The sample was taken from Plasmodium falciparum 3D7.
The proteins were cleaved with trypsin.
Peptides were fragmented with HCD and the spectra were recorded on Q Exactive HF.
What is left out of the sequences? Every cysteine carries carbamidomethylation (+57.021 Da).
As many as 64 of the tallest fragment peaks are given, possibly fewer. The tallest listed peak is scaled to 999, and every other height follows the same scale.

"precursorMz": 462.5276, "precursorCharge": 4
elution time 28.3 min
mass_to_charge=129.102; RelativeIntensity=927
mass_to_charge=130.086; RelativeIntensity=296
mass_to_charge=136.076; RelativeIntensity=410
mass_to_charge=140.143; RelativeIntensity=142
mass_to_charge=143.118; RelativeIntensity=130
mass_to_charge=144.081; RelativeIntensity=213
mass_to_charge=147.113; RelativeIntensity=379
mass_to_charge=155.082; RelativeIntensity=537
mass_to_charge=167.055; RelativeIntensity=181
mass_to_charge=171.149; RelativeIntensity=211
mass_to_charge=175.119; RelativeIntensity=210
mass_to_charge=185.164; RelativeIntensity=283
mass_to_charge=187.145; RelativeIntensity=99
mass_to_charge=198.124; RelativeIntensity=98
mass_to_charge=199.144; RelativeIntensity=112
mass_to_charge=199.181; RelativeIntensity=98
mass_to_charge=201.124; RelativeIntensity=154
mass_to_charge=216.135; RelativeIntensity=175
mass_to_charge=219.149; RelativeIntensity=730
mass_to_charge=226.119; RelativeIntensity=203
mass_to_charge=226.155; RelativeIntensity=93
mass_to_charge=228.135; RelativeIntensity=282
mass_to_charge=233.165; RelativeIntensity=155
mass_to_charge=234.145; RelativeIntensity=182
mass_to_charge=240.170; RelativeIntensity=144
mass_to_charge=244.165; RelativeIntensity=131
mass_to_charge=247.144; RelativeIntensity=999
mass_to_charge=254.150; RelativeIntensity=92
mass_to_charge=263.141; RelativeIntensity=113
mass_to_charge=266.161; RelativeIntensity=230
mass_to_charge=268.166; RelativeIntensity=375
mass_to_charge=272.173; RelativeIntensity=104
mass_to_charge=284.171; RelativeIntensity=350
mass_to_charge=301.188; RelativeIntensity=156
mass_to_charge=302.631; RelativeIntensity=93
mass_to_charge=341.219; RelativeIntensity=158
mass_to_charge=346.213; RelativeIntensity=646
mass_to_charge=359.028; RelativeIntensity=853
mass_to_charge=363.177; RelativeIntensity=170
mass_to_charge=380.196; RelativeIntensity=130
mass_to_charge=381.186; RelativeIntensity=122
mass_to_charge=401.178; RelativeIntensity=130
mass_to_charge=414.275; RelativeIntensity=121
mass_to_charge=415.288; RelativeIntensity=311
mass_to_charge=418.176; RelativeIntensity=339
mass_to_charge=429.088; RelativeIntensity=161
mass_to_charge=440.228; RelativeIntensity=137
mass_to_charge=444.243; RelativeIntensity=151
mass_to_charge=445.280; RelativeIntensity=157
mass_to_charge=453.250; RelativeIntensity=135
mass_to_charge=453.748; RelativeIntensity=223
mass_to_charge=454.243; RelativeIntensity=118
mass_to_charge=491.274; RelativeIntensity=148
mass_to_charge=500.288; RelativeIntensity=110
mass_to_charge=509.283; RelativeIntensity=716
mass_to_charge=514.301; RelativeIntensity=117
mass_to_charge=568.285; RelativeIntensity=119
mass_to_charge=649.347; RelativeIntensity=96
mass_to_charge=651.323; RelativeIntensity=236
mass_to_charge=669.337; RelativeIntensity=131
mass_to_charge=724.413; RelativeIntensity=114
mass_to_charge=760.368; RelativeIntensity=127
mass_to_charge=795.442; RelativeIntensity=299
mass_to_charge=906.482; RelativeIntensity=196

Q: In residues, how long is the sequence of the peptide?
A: 17 amino acid residues.

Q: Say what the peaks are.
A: 147.113 [y(1)]; 284.171 [y(2)]; 509.283 [y(4)]; 724.413 [y(6)]; 795.442 [y(7)]; 247.144 [b(2)]; 346.213 [b(3)]; 445.280 [b(4)]; 129.102 [y(1)-H2O]; 130.086 [y(1)-NH3]; 266.161 [y(2)-H2O]; 491.274 [y(4)-H2O]; 906.482 [y(8)-NH3]; 453.250 [y(8)-H2O++]; 453.748 [y(8)-NH3++]; 219.149 [a(2)]; 254.150 [int. VPG]; 268.166 [int. PGI]; 341.219 [int. IVQ]; 363.177 [int. PQH]

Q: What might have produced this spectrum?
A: {"FVVVPGIIVQASKPQHK": "very strong, 99%"}

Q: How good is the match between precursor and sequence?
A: The calculated value is m/z 462.5280, and the resulting error is -0.9 ppm.